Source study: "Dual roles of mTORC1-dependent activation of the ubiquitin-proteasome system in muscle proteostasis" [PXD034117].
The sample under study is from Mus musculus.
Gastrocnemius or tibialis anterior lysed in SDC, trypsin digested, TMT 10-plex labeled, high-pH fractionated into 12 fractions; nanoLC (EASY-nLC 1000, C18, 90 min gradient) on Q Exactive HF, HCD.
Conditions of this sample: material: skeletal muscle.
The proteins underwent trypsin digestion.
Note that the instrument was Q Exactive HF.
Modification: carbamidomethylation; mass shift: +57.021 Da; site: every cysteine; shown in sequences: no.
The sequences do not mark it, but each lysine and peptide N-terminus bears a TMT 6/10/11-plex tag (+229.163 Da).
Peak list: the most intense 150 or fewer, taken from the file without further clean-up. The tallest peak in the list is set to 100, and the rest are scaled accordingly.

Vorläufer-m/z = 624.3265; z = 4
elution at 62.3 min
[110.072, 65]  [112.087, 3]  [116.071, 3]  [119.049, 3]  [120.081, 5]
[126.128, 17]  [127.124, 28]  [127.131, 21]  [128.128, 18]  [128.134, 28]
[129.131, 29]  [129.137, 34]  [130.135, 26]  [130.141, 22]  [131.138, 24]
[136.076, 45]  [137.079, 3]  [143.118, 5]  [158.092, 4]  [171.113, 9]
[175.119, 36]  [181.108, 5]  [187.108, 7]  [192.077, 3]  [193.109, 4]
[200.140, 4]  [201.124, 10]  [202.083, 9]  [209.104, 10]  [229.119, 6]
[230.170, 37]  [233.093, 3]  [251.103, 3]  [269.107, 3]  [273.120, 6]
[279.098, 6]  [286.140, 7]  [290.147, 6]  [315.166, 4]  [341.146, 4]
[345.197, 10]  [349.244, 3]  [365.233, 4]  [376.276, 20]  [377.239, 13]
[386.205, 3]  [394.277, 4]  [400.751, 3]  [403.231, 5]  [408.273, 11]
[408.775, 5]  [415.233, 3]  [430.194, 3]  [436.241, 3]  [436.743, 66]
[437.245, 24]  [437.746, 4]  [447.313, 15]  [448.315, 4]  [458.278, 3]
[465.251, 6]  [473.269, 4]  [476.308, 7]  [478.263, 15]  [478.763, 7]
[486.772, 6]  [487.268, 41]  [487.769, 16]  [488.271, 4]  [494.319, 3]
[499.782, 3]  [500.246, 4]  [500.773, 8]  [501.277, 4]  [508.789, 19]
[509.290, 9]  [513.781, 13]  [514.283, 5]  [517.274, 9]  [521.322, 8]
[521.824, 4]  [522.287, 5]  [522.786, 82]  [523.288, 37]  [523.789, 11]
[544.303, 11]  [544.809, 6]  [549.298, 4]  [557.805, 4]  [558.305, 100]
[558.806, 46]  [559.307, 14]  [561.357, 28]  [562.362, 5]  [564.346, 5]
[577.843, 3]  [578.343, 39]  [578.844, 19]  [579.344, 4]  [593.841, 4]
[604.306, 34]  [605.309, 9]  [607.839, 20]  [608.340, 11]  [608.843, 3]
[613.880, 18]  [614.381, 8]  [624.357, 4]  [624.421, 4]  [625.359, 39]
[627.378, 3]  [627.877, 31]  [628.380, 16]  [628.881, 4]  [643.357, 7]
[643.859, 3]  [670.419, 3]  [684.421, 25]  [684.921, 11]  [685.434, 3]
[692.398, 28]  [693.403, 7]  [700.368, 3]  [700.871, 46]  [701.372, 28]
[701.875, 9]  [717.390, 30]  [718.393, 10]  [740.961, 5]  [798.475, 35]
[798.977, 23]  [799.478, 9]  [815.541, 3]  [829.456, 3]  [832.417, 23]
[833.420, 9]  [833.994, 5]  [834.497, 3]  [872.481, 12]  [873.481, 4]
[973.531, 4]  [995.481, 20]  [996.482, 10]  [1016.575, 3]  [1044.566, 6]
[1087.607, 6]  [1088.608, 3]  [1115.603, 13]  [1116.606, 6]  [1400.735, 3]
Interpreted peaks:
175.119 y1 +R
290.147 y2 +D
403.231 y3 +I
517.274 y4 +N
604.306 y5 +S
717.390 y6 +I
832.417 y7 +D
995.481 y8 +Y
872.481 b7
436.743 b7²⁺
973.531 b8 +T
487.268 b8²⁺
1044.566 b9 +A
522.786 b9²⁺
1115.603 b10 +A
558.305 b10²⁺
607.839 b11²⁺ +V
643.357 b12²⁺ +A
1400.735 b13 +D
700.871 b13²⁺
158.092 y1-NH3
273.120 y2-NH3
386.205 y3-NH3
500.246 y4-NH3
700.368 y6-NH3
478.263 b8-H2O²⁺
513.781 b9-H2O²⁺
549.298 b10-H2O²⁺
1016.575 a9
1087.607 a10
143.118 internal AV-CO
171.113 internal AV
201.124 internal IS
202.083 internal SN
229.119 internal DI
251.103 internal YD-CO
279.098 internal YD
286.140 internal VAD
315.166 internal ISN
430.194 internal DISN
112.087 Imm-R-NH3
136.076 Imm-Y
230.170 tag ion
126.128 tag reporter
127.124 tag reporter
127.131 tag reporter
128.128 tag reporter
128.134 tag reporter
129.131 tag reporter
129.137 tag reporter
130.135 tag reporter
130.141 tag reporter
131.138 tag reporter
137.079 Imm-Y isotope
437.245 b7²⁺ isotope
437.746 b7²⁺ 2nd isotope
478.763 b8-H2O²⁺ isotope
487.769 b8²⁺ isotope
488.271 b8²⁺ 2nd isotope
514.283 b9-H2O²⁺ isotope
523.288 b9²⁺ isotope
523.789 b9²⁺ 2nd isotope
558.806 b10²⁺ isotope
559.307 b10²⁺ 2nd isotope
605.309 y5 isotope
608.340 b11²⁺ isotope
608.843 b11²⁺ 2nd isotope
643.859 b12²⁺ isotope
701.372 b13²⁺ isotope
701.875 b13²⁺ 2nd isotope
718.393 y6 isotope
833.420 y7 isotope
873.481 b7 isotope
996.482 y8 isotope
1088.608 a10 isotope
1116.606 b10 isotope
Candidate: RGTGGVDTAAVADVYDISNIDR (0.99)
Formula: C102[13C]4H173N30[15N]O38 | Theoretical neutral mass: 2493.2662 Da | Precursor error: +4.3 ppm | Cleavages seen: 15 of 21 | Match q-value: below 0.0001 | Source protein: Creatine kinase S-type, mitochondrial (Ckmt2, Q6P8J7) | Location: 354-375 | Taxon: Mus musculus